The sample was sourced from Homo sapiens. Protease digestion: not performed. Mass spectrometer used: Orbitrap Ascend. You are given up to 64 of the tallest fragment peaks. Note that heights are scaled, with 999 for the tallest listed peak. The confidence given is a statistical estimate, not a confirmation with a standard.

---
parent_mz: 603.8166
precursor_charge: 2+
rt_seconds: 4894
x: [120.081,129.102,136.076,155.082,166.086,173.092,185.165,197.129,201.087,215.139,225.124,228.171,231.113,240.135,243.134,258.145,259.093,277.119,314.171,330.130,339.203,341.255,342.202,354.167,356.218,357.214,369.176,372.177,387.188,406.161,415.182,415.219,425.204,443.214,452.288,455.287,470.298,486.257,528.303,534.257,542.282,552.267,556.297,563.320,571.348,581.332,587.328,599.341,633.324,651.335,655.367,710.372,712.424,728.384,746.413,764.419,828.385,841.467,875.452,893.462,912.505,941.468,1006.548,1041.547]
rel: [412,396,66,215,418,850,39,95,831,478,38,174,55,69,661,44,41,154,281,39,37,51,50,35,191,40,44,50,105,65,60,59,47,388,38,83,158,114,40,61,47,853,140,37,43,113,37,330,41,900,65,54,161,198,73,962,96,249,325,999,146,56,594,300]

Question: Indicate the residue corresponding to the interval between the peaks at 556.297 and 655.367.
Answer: Gap: 99.070 | Match: valine (V) | Residue mass: 99.068

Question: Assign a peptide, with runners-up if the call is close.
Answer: AEIEIVKEEF
How sure: secure

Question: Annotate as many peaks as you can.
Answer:
ion	m/z
y7	893.462
y6	764.419
y5	651.335
y4	552.267
a2	173.092
b2	201.087
int. EI	243.134
y8	1006.548
int. EI-CO	215.139
y1	166.086
Imm-F	120.081
b4	443.214
y7-H2O	875.452
b9	1041.547
b3	314.171
int. IEI	356.218
int. VK	228.171
int. EIVK	470.298
y2-H2O	277.119
b8	912.505
b5	556.297
int. VKEE	486.257
int. KEE	387.188
int. IEIV	455.287
y6-H2O	746.413
int. KE-H2O	240.135
y3-H2O	406.161
b6	655.367
y4-H2O	534.257
a4	415.219
int. IVK	341.255
int. EIV	342.202
int. EIE	372.177
b4-H2O	425.204
int. KEE-H2O	369.176
int. KE	258.145
int. EE	259.093
y5-H2O	633.324
int. VKE	357.214
a5	528.303
int. EI-H2O	225.124
int. VKE-H2O	339.203
int. EIE-H2O	354.167